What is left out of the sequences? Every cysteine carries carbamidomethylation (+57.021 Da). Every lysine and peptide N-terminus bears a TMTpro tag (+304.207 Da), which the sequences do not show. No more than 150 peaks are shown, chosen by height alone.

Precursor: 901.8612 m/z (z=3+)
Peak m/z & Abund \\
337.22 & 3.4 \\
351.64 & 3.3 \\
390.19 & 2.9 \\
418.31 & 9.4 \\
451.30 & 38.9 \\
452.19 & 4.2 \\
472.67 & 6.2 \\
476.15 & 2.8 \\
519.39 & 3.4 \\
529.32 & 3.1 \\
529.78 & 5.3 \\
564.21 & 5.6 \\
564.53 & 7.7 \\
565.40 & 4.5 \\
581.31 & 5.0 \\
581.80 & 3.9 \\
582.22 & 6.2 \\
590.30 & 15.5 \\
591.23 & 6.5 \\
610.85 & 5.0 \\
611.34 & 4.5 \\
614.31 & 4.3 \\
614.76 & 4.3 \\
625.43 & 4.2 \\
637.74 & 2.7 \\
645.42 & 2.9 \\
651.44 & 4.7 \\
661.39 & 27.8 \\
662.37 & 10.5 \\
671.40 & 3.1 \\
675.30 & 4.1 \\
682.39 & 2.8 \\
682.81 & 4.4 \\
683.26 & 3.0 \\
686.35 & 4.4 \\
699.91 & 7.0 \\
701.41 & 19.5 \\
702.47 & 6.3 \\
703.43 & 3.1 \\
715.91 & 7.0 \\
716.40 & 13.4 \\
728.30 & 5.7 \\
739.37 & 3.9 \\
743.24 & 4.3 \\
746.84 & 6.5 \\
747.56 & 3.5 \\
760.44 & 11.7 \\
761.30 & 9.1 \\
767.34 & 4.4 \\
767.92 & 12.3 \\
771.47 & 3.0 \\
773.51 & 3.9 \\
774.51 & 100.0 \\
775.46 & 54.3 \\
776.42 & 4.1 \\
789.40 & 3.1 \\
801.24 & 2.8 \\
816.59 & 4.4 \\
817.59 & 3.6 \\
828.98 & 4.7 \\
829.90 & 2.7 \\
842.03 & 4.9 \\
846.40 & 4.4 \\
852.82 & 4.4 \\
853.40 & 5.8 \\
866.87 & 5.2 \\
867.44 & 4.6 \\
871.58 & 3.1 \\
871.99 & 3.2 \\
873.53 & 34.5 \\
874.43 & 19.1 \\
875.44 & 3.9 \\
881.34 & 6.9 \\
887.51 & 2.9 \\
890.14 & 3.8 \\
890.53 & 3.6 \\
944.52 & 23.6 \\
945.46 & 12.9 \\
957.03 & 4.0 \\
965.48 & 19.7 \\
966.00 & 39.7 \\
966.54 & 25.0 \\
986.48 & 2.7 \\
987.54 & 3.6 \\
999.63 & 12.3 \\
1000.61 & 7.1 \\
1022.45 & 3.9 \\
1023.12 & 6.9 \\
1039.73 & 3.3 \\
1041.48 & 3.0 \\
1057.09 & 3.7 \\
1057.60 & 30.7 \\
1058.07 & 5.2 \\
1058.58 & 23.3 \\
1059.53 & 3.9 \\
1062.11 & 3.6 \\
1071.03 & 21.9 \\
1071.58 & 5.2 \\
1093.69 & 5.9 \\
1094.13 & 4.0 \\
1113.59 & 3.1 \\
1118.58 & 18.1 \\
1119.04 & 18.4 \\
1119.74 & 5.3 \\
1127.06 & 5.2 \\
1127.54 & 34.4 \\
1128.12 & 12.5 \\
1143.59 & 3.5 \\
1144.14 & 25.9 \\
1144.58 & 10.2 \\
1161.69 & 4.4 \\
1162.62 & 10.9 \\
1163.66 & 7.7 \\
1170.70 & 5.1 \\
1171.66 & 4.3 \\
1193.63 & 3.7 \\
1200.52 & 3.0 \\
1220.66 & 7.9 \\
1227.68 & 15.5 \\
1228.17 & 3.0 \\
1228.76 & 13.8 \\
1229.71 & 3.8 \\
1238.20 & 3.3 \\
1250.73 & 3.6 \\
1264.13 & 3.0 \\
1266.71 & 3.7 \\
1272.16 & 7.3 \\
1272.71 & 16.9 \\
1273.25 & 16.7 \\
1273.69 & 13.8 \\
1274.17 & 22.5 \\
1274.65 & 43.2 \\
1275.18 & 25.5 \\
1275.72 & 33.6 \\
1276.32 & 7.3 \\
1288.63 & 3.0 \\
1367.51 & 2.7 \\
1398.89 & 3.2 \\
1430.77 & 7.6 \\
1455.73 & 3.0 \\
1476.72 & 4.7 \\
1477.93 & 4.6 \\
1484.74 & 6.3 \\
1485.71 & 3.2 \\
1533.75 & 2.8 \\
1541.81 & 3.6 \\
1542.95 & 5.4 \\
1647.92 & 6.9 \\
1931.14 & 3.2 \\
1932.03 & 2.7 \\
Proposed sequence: ITAALPQYSGGLGILAGDHLK, 99%
Formula: C111[13C]14H205N27[15N]4O34
Mass error: +0.1 ppm
Explained intensity: 47%
Bonds covered: 16 of 20
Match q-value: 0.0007
Observed mass: 2702.562 Da
Cleavage: one end was not made by the enzyme
Order taken from the database: S9-L12, G17-D18
Assigned peaks:
418.31,b1
451.30,y1
452.19,y1 isotope
519.39,b2
590.30,b3
591.23,b3 isotope
661.39,b4
662.37,b4 isotope
701.41,y3
702.47,y3 isotope
767.92,b13(2+)
771.47,y13(2+)
774.51,b5
775.46,b5 isotope
871.58,b6
873.53,y5
874.43,y5 isotope
944.52,y6
945.46,y6 isotope
966.00,y16(2+)
999.63,b7
1000.61,b7 isotope
1057.60,y7
1071.03,b19(2+)
1118.58,b20-NH3(2+) or b20-H2O(2+)
1127.54,b20(2+)
1144.14,y20(2+)
1144.58,b8-H2O
1162.62,b8
1163.66,b8 isotope
1170.70,y8
1171.66,y8 isotope
1227.68,y9
1476.72,b12
1533.75,b13
1541.81,y13

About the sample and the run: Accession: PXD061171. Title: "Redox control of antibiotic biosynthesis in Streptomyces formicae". The sample originates from Streptomyces formicae. Conditions of this sample: material: whole-cell biomass; medium: SFM agar; time: 5 days growth. The digest was prepared with trypsin. The instrument in this experiment was Orbitrap Eclipse; ions were fragmented by CID. MS2 resolution: low (0.5 m/z tolerance).